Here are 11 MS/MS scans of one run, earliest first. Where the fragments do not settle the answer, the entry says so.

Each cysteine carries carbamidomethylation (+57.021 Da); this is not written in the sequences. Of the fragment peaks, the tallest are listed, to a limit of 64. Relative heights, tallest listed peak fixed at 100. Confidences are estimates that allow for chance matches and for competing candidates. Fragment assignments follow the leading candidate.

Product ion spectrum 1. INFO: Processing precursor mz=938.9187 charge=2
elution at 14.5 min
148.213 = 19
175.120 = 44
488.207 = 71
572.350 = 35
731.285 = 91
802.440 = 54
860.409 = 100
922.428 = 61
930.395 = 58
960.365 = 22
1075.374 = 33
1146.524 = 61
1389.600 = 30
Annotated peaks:
175.120,y(1) +R
572.350,y(6)
802.440,y(8) +TE
1146.524,y(11) +NDD
1389.600,y(14) +AGD
488.207,b(4)
731.285,b(7) +AGD
960.365,b(9) +ND
1075.374,b(10) +D
930.395,precursor-NH3^2
Proposed peptide: SREDAGDNDDTEGAIGVR (90%)
Modifications: none; Precursor error: +1.8 ppm; Share of listed intensity explained: 73%; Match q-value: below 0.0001; Source protein: Probable ATP-dependent RNA helicase DDX47 (DDX47, Q9H0S4); Order taken from the database: S1-D4, A5-D7, N8-D9, T11-E12, G13-V17

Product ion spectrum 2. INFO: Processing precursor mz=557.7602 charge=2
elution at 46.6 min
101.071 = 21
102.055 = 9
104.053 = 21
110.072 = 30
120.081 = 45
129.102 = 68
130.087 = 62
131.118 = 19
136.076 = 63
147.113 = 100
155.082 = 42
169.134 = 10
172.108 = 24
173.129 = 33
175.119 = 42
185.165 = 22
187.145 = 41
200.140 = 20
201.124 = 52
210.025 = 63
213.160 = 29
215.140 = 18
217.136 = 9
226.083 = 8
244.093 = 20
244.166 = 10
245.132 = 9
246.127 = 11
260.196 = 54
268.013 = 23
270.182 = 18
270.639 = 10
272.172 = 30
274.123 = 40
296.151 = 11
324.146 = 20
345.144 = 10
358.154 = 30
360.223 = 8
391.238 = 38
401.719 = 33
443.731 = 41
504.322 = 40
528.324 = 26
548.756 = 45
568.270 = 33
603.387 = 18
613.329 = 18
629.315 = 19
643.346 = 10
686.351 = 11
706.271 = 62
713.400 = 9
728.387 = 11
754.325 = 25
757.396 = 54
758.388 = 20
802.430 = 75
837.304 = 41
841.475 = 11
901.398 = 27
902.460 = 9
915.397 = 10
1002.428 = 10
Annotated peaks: none made
Proposed peptide: no confident match

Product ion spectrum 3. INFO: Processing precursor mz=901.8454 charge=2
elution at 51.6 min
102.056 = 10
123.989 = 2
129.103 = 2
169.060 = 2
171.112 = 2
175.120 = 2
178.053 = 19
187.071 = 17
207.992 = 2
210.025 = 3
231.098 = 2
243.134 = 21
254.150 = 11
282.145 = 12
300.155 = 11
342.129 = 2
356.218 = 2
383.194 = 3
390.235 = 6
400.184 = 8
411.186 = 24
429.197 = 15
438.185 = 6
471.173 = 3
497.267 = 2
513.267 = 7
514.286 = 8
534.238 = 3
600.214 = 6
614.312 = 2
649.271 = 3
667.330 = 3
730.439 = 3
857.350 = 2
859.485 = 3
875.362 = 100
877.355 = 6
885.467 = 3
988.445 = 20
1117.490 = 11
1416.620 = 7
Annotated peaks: none made
Proposed peptide: none found

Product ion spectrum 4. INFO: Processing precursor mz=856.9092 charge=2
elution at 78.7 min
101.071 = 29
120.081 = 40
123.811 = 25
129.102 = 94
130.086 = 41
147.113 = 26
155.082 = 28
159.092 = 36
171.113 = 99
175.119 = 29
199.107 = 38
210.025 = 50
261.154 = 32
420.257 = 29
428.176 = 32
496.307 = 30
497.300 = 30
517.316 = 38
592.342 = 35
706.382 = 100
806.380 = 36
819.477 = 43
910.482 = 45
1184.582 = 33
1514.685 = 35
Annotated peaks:
147.113,y(1) +K
592.342,y(5)
706.382,y(6) +N
819.477,y(7) +I
1184.582,y(10) +SDY
1514.685,y(13) +SQD
806.380,y(14)^2 +P
199.107,b(2) +TP
129.102,y(1)-H2O
130.086,y(1)-NH3
171.113,a(2)
428.176,int(PSQD)
101.071,Q immonium
120.081,F immonium
Proposed peptide: TPSQDSDYINANFIK (99%)
Modifications: none; Precursor error: -0.9 ppm; Share of listed intensity explained: 65%; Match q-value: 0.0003; Source protein: Tyrosine-protein phosphatase non-receptor type 12 (PTPN12, Q05209); Order taken from the database: S3-D5, S6-Y8, A11-I14

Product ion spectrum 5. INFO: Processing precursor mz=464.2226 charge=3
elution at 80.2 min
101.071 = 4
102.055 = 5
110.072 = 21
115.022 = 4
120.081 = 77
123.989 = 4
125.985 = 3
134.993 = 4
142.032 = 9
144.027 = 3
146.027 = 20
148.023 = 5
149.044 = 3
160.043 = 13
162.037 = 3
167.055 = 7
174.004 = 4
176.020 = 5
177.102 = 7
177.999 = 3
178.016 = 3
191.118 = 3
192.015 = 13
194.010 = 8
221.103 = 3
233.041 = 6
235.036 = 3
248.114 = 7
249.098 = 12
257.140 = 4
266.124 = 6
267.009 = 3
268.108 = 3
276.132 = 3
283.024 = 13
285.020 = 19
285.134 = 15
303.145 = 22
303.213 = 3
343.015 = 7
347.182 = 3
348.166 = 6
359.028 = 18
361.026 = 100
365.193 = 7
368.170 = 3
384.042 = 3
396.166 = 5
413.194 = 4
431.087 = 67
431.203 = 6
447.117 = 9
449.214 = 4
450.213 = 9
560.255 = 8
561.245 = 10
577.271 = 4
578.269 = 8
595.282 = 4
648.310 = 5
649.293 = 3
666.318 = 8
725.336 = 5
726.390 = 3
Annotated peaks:
303.145,y(2) +HF
450.213,y(3) +F
578.269,y(4) +Q
725.336,y(5) +F
266.124,b(2) +QH
365.193,b(3) +V
595.282,b(5) +TE
666.318,b(6) +A
285.134,y(2)-H2O
561.245,y(4)-NH3
248.114,b(2)-H2O
249.098,b(2)-NH3
347.182,b(3)-H2O
348.166,b(3)-NH3
449.214,b(4)-NH3
577.271,b(5)-H2O
648.310,b(6)-H2O
649.293,b(6)-NH3
101.071,a(1)
413.194,int(QFH)
102.055,E immonium
110.072,H immonium
120.081,F immonium
Proposed peptide: QHVTEAFQFHF (99%)
Modifications: none; Precursor error: -0.4 ppm; Share of listed intensity explained: 38%; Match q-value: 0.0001; Source protein: D-3-phosphoglycerate dehydrogenase (PHGDH, O43175); Order taken from the database: Q1-H2, T4-E5, H10-F11

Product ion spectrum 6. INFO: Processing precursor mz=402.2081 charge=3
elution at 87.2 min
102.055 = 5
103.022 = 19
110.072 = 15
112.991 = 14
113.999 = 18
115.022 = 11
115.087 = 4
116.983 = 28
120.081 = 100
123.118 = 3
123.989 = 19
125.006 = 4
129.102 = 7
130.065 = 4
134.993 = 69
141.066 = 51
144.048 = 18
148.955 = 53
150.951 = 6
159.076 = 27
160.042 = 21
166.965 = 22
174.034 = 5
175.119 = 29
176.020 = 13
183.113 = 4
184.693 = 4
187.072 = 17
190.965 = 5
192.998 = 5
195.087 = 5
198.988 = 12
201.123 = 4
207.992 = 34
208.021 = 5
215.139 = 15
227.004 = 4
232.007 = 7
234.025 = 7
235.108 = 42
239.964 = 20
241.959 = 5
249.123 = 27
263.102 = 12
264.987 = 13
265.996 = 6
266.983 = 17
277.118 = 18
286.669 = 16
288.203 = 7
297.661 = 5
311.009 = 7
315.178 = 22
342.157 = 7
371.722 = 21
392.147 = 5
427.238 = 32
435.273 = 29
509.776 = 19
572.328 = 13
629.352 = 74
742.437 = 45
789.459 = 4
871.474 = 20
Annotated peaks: none made
Proposed peptide: unidentified

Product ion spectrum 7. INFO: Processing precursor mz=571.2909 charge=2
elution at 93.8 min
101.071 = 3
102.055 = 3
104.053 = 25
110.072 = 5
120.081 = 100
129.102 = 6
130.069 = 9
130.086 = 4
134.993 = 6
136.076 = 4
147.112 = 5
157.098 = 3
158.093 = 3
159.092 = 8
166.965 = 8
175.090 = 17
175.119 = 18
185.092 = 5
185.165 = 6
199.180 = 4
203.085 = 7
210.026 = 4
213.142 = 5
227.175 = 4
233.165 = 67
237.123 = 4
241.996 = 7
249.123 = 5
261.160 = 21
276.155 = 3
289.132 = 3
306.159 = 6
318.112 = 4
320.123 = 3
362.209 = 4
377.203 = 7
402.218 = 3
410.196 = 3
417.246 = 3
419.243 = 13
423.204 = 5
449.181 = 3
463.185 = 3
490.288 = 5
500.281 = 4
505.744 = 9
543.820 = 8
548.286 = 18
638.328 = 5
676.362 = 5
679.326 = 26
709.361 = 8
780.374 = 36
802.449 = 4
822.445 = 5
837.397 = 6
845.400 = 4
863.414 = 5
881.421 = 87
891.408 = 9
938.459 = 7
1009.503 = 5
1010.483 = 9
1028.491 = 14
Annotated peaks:
175.119,y(1) +R
306.159,y(2) +M
419.243,y(3) +L
548.286,y(4) +E
679.326,y(5) +M
780.374,y(6) +T
881.421,y(7) +T
1028.491,y(8) +F
261.160,b(2) +LF
362.209,b(3) +T
158.093,y(1)-NH3
289.132,y(2)-NH3
402.218,y(3)-NH3
863.414,y(7)-H2O
1010.483,y(8)-H2O
505.744,y(8)-H2O^2
233.165,a(2)
249.123,int(FT)
463.185,int(TTME)
102.055,E immonium
104.053,M immonium
120.081,F immonium
Proposed peptide: LFTTMELMR (99%)
Modifications: none; Precursor error: +0.1 ppm; Share of listed intensity explained: 67%; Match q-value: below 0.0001; Source protein: 26S proteasome non-ATPase regulatory subunit 12 (PSMD12, O00232); Order taken from the database: none

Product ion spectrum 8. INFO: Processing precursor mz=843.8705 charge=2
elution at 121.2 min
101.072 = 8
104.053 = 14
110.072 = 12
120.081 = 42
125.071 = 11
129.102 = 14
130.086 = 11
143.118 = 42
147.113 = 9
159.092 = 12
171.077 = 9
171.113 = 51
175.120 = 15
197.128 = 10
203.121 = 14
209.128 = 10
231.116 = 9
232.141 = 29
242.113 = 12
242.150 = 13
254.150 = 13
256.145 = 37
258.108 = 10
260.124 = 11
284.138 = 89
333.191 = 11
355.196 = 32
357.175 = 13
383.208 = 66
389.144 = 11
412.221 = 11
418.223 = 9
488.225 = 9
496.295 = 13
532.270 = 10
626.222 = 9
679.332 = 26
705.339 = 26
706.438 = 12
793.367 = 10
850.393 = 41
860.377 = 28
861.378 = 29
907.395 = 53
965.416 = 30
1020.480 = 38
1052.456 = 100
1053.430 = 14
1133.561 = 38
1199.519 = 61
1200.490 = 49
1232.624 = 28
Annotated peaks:
175.120,y(1) +R
232.141,y(2) +G
418.223,y(3) +W
532.270,y(4) +N
679.332,y(5) +F
793.367,y(6) +N
850.393,y(7) +G
965.416,y(8) +D
1052.456,y(9) +S
1199.519,y(10) +F
171.113,b(2) +VA
242.150,b(3) +A
357.175,b(4) +D
488.225,b(5) +M
143.118,a(2)
258.108,int(AAD)
104.053,M immonium
120.081,F immonium
159.092,W immonium
Proposed peptide: VAADMFSDGNFNWGR (99%)
Modifications: none; Precursor error: +0.5 ppm; Share of listed intensity explained: 42%; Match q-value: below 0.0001; Source protein: Apoptosis regulator BAX (BAX, Q07812); Order taken from the database: V1-A2

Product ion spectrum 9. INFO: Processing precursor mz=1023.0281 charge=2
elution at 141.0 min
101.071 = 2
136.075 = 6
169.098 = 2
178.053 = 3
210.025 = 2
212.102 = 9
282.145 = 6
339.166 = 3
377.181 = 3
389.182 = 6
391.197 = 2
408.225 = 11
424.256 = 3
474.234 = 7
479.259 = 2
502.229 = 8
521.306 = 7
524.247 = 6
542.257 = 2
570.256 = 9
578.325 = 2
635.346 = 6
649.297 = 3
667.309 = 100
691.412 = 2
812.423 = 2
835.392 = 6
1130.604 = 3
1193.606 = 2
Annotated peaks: none made
Proposed peptide: unassigned

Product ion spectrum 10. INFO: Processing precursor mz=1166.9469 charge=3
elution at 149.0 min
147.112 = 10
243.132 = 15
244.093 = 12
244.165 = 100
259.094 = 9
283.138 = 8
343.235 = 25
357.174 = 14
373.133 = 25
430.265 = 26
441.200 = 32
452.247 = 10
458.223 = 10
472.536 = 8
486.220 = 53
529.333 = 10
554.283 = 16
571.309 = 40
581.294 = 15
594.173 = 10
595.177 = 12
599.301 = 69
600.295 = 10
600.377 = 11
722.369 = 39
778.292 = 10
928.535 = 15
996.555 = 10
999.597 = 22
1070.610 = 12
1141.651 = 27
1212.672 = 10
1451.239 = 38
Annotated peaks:
147.112,y(1) +K
244.165,y(2) +P
343.235,y(3) +V
430.265,y(4) +S
529.333,y(5) +V
600.377,y(6) +A
928.535,y(9) +TQV
999.597,y(10) +A
1070.610,y(11) +A
1141.651,y(12) +A
1212.672,y(13) +A
244.093,b(3) +GGE
373.133,b(4) +E
486.220,b(5) +L
599.301,b(6) +L
581.294,b(6)-H2O
458.223,a(5)
571.309,a(6)
243.132,int(EL)
259.094,int(EE)
283.138,int(PAN)
357.174,int(NLE)
Proposed peptide: GGEELLPPESTPIPANLSQNLEAAAATQVAVSVPK (90%)
Modifications: none; Precursor error: -1.8 ppm; Share of listed intensity explained: 73%; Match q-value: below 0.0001; Source protein: Eukaryotic translation initiation factor 4 gamma 1 (EIF4G1, Q04637); Order taken from the database: G1-E3, P7-E22, T27-V29

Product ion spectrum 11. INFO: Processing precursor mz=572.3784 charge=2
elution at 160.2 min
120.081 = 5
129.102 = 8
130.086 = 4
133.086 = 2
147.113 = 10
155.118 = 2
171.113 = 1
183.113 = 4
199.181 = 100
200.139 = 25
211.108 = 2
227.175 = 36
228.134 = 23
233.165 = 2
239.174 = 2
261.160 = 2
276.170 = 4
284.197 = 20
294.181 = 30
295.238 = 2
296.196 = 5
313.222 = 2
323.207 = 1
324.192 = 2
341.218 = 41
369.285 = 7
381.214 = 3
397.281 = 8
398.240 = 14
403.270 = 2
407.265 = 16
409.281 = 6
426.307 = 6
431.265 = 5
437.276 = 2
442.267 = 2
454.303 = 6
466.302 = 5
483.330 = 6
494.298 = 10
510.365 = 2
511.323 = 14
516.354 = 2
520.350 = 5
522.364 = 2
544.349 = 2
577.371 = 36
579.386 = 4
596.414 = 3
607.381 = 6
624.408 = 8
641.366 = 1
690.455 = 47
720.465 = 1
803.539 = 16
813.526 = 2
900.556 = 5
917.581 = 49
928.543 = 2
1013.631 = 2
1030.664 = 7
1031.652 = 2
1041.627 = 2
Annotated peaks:
147.113,y(1) +K
294.181,y(2) +F
407.265,y(3) +I
520.350,y(4) +L
577.371,y(5) +G
690.455,y(6) +L
803.539,y(7) +I
917.581,y(8) +N
1030.664,y(9) +L
227.175,b(2) +LL
341.218,b(3) +N
454.303,b(4) +I
624.408,b(6) +LG
129.102,y(1)-H2O
130.086,y(1)-NH3
276.170,y(2)-H2O
900.556,y(8)-NH3
1013.631,y(9)-NH3
323.207,b(3)-H2O
324.192,b(3)-NH3
437.276,b(4)-NH3
607.381,b(6)-NH3
720.465,b(7)-NH3
199.181,a(2)
313.222,a(3)
426.307,a(4)
596.414,a(6)
171.113,int(LG)
200.139,int(LN-CO)
228.134,int(LN)
233.165,int(IF-CO)
261.160,int(IF)
284.197,int(ILG)
397.281,int(ILGL)
398.240,int(NILG)
431.265,int(GLIF)
120.081,F immonium
Proposed peptide: LLNILGLIFK (99%)
Modifications: none; Precursor error: -0.4 ppm; Share of listed intensity explained: 86%; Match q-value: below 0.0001; Source protein: Condensin complex subunit 1 (NCAPD2, Q15021); Order taken from the database: none

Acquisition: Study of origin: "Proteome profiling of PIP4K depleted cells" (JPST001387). Organism of origin: Homo sapiens. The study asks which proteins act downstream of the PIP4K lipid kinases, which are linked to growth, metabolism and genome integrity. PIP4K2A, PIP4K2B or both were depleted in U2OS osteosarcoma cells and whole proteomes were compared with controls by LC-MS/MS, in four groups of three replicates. Recorded for this sample: strain: U2OS; material: cells. The peptides come from proteins digested with trypsin. What were the spectra measured on? Q Exactive.